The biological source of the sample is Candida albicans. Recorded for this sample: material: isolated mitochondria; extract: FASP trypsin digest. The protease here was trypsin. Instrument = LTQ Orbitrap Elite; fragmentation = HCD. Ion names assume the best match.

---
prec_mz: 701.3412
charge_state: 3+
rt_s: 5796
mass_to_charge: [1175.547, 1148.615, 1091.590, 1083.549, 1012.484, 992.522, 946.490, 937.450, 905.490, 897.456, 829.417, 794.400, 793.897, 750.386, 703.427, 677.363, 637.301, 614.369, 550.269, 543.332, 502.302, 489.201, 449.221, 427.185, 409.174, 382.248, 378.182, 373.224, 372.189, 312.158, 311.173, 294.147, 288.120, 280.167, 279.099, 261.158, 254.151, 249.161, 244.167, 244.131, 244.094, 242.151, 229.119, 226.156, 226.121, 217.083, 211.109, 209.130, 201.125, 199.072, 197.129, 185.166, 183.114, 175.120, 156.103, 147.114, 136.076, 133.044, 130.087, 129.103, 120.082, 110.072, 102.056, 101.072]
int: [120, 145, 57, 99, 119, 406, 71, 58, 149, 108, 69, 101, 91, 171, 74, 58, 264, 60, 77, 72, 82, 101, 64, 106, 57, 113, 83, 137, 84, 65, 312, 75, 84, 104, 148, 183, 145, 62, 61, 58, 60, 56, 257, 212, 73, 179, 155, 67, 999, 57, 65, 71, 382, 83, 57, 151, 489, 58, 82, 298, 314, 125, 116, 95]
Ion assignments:
147.114: y(1)
261.158: y(2)
502.302: y(4)
946.490: y(8)
1083.549: y(9)
793.897: y(13)^2
829.417: y(14)^2
937.450: y(16)^2
229.119: b(2)
129.103: y(1)-H2O
130.087: y(1)-NH3
244.131: y(2)-NH3
372.189: y(3)-NH3
211.109: b(2)-H2O
312.158: b(3)-H2O
427.185: b(4)-H2O
102.056: a(1)
201.125: a(2)
288.120: int TDA
101.072: Q immonium
110.072: H immonium
120.082: F immonium
794.400: y(13)^2 M+1
Call: EVTDAFENLHEDSILQNK
Assignment confidence: very likely
Modified residues: none
Elemental formula: C90H140N24O34
Bond coverage: 8 of 17
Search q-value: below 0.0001
From protein: Dodecenoyl-CoA isomerase (ECI1, Q5A318)
Protein positions: 241-258
Protein's organism: Candida albicans
Observed mass: 2101.002 Da